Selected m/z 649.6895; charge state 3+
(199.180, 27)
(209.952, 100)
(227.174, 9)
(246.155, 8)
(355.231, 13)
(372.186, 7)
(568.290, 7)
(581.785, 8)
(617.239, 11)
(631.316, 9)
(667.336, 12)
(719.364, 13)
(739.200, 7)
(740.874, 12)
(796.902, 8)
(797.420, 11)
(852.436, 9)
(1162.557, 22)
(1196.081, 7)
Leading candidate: LIQLFAVSENISKEEAR
ID confidence: 90%
Mods: none; Elemental formula: C86H143N23O28; Calculated monoisotopic mass: 1946.0473 Da; Mass error: -0.3 ppm; Bond coverage: 6 of 16; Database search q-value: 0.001; Protein: PH domain-containing protein (DDB_G0293644, Q54BF7); Residues: 411-427; Taxon: Dictyostelium discoideum
Fragment matches: 199.180 -> a2, 227.174 -> b2, 246.155 -> y2, 355.231 -> b3, 581.785 -> y10^2, 631.316 -> y11^2, 719.364 -> y6, 796.902 -> y14^2, 852.436 -> y15-NH3^2, 1162.557 -> y10

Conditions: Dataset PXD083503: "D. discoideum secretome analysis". The material is from Dictyostelium discoideum. The sample: material: culture supernatant (secretome); treatment: starvation; time: 6 h; medium: phosphate buffer-sorbitol with 100 µM CaCl2. Proteolytic enzyme: trypsin. Mass spectrometer used: Q Exactive.